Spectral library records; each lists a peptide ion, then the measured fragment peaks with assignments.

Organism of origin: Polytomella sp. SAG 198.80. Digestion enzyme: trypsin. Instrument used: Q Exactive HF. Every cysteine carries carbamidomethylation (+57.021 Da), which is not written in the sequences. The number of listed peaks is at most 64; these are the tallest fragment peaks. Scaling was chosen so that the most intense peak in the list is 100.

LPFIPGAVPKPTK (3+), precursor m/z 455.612
120.080 [4] = imm(F) / 129.102 [4] = y1-H2O / 147.112 [3] = y1 / 171.112 [3] = AV internal / 175.118 [4] / 183.148 [3] = a2
185.163 [2] / 197.127 [3] = VP internal / 211.143 [4] = b2 / 213.158 [3] / 215.137 [5] / 217.133 [10] = PF-CO internal
226.138 [25] / 233.164 [4] / 245.127 [19] = PF internal / 248.160 [2] = y2 / 251.149 [3] / 285.682 [5] = y5 2+
286.138 [3] / 293.170 [3] / 297.189 [7] / 325.185 [7] = PGAV internal / 327.201 [6] = y3-H2O / 335.714 [10]
339.200 [4] = IPGA internal / 345.211 [46] = y3 / 358.210 [16] = b3 / 362.187 [2] / 375.193 [2] / 385.253 [4]
389.247 [3] / 424.255 [3] = PKPT internal / 443.298 [3] = a4 / 447.771 [45] = y9 2+ / 470.237 [7] / 471.298 [2] = b4
473.310 [5] = y4 / 477.204 [3] / 488.277 [2] / 495.215 [7] / 502.332 [15] / 512.285 [8] = PFIPG internal
550.333 [3] = b5-H2O / 552.235 [3] / 552.347 [9] = y5-H2O / 555.323 [12] / 570.357 [100] = y5 / 573.370 [28]
583.321 [37] = PFIPGA internal / 585.330 [28] / 625.363 [4] = b6 / 637.324 [4] / 647.314 [3] / 654.389 [2]
665.321 [18] / 670.421 [49] / 696.397 [6] = b7 / 698.410 [8] / 703.392 [5] / 740.457 [5] = y7
766.443 [3] / 774.421 [4] / 797.481 [35] = y8 / 894.533 [80] = y9
How sure: secure

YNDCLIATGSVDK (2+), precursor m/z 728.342
110.072 [3] / 129.102 [11] = y1-H2O / 136.076 [17] = imm(Y) / 147.113 [4] = y1 / 169.097 [3] / 175.119 [8]
233.092 [6] / 244.131 [3] = y2-H2O / 261.088 [4] = b2-NH3 / 262.140 [8] = y2 / 276.067 [3] = DC internal / 278.113 [7] = b2
288.203 [25] / 298.140 [7] / 313.154 [5] / 361.210 [5] = y3 / 376.116 [4] = b3-NH3 / 389.152 [7] = DCL internal
390.106 [4] = NDC internal / 393.139 [17] = b3 / 398.210 [3] / 410.165 [4] / 427.233 [3] / 445.137 [6]
448.241 [5] = y4 / 460.201 [5] / 469.209 [10] / 487.219 [6] / 502.248 [11] / 505.265 [19] = y5
508.150 [5] / 530.229 [5] / 536.143 [6] = b4-NH3 / 540.237 [3] / 553.171 [6] = b4 / 558.252 [12]
587.352 [13] / 606.311 [51] = y6 / 628.369 [12] / 638.282 [11] / 643.339 [5] / 657.319 [20]
659.343 [8] = y7-H2O / 661.336 [4] / 670.351 [7] / 677.346 [100] = y7 / 685.363 [6] / 699.416 [34]
702.423 [8] / 710.375 [10] / 712.346 [7] / 713.869 [6] / 716.396 [23] / 762.397 [58]
772.410 [8] = y8-H2O / 790.430 [79] = y8 / 853.455 [51] / 903.512 [28] = y9 / 978.540 [14] / 1023.559 [36]
1063.539 [19] = y10 / 1124.597 [27] / 1178.564 [33] = y11 / 1211.632 [53]
How sure: secure